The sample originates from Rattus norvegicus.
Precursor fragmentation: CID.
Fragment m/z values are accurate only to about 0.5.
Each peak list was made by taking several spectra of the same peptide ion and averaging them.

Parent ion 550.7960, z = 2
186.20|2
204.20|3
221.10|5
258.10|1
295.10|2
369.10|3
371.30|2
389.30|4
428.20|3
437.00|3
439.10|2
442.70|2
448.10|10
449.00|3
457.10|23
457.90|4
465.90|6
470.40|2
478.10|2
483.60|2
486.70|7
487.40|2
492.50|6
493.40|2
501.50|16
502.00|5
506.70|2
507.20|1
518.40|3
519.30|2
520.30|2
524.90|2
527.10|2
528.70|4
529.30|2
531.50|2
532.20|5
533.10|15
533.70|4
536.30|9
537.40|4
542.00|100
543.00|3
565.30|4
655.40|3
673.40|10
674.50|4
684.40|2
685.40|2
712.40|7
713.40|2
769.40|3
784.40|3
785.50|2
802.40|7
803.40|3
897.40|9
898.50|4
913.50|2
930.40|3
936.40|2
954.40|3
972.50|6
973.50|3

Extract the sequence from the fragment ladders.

Precursor record: m/z 550.7960 | charge 2+ | neutral mass 1099.577 Da.

Stepping through the y ions from the C-terminus, beginning from water plus a proton (19.018):
y2 204.20: +185.18 = a mass that would fit A + N, or G + K/Q
y4 389.30: +185.10 = a mass that would fit A + N, or G + K/Q
y5 536.30: +147.00 = F
y6 673.40: +137.10 = H
y7 802.40: +129.00 = E
y8 930.40: +128.00 = K/Q
From: last y ion; to: whole peptide (MH+); difference: 170.18 = a mass that would fit A + V, or G + L/I

Take a proton (1.007) as the start and read the b series from the N-terminus:
b 428.20: +427.19 = a gap, not read here
b 565.30: +137.10 = H
b 712.40: +147.10 = F
b 769.40: +57.00 = G
b 897.40: +128.00 = K/Q
b 954.40: +57.00 = G
Difference between MH+ less water and the last b ion: 128.17 = K/Q

Partial sequence: [gap 170.18](K/Q)EHFG(K/Q)G(K/Q).

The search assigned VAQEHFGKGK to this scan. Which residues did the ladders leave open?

VA accounts for the 170.18 gap (calc. 170.106).
Peptide mass: 1099.577 Da (calculated).

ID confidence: 0.99
Labelled peaks: y2-H2O = 186.20, y2 = 204.20, y4 = 389.30, b4 = 428.20, y8++ = 465.90, y9++ = 501.50, y5 = 536.30, y5 13C = 537.40, precursor-H2O++ = 542.00, b5 = 565.30, y6-H2O = 655.40, y6 = 673.40, y6 13C = 674.50, b6 = 712.40, b6 13C = 713.40, b7 = 769.40, y7-H2O = 784.40, y7 = 802.40, y7 13C = 803.40, b8 = 897.40, b8 13C = 898.50, y8-NH3 = 913.50, y8 = 930.40, b9-H2O = 936.40, b9 = 954.40